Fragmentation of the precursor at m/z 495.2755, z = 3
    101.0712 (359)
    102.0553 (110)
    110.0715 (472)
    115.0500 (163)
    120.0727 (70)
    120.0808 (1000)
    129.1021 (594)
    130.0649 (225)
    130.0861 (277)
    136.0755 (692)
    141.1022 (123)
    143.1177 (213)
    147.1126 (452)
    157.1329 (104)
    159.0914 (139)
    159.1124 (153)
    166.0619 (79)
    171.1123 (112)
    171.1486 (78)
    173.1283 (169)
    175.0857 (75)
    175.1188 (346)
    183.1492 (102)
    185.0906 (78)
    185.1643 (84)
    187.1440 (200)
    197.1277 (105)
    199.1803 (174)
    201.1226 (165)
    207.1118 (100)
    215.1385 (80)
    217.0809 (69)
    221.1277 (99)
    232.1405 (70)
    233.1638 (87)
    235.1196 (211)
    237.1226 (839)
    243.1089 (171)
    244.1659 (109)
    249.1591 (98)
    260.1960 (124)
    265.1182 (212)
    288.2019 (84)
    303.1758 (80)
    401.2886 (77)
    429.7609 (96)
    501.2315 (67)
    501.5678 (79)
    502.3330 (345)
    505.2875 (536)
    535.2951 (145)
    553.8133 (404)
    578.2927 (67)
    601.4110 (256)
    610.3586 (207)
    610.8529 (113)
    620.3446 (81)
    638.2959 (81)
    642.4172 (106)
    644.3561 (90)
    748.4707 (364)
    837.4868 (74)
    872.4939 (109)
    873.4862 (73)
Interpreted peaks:
ion	m/z
imm E	102.0553
imm H	110.0715
y1-H2O+	129.1021
y1-NH3+	130.0861
imm Y	136.0755
y1+	147.1126
y3++	187.1440
a2+	237.1226
y2+	260.1960
b2+	265.1182
y9++	505.2875
y10++	553.8133
y11++	610.3586
y6+	642.4172
Candidate: TYLPHETPATLLK
Match confidence: 99%
Close rivals: none in contention
Chemical formula: C69H110N16O20 | Precursor error: -2.4 ppm | Matched intensity: 41% | Cleavages seen: 7 of 12 | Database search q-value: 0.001 | Neutral mass: 1482.805 Da | Residues the ladder does not order: T1-Y2, H5-T7, P8-T10

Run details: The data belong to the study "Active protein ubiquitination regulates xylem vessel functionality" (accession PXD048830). Source organism: Arabidopsis thaliana. Experimental condition: material: seedling; treatment: dexamethasone (DEX); dose: 10 uM; time: 6 h; medium: Murashige and Skoog medium; extract: ubiquitin remnant (K-ε-GG) peptide immunoprecipitation. Digestion protease: trypsin. MS/MS on Q Exactive Plus, fragmentation by HCD.